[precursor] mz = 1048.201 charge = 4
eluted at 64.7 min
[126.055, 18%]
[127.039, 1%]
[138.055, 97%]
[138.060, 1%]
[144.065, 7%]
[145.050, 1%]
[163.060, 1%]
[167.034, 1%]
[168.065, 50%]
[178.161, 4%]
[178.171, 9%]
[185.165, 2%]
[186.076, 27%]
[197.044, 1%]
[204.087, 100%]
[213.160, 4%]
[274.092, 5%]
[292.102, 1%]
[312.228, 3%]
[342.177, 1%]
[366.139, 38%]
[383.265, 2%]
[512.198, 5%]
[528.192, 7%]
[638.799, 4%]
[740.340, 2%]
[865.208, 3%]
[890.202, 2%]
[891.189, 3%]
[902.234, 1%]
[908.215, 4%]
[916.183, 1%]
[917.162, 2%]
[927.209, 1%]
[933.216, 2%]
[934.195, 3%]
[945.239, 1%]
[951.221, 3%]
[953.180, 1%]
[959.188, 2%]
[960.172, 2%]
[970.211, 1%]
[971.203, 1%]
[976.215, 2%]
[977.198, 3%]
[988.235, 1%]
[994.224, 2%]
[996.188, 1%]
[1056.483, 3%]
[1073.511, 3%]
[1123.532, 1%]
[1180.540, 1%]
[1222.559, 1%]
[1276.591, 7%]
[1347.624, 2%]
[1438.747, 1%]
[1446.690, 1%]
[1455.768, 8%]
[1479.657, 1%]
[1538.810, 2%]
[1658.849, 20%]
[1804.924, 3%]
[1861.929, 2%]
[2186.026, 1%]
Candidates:
* VLVAPPSEEANTTK carrying about 2733 Da of N-glycan of unsettled composition, taking the precursor as the M+1 isotope peak - 0.90
Matched peaks:
y10+ 1073.51
b2+ 213.16
b3+ 312.23
b4+ 383.27
y10-NH3+ 1056.48
a2+ 185.17
ox HexNAc fragment 138.06
ox HexNAc fragment 144.07
ox HexNAc-2H2O 168.07
ox HexNAc-H2O 186.08
ox HexNAc 204.09
ox NeuAc-H2O 274.09
ox NeuAc 292.10
ox HexHexNAc 366.14
ox HexHexNAcFuc 512.20
ox Hex2HexNAc 528.19
Y0+ 1455.77
Y1+ 1658.85
Y1+Fuc+ 1804.92
Y2+ 1861.93
Y4+ 2186.03

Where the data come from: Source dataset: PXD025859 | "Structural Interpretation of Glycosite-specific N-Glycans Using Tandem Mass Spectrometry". The sample: organism: Mus musculus; material: brain; treatment: untreated; extract: C18 desalting, MAX then HILIC glycopeptide enrichment. Proteins were proteolysed with trypsin. Spectra from Orbitrap Fusion Lumos, fragmentation method HCD.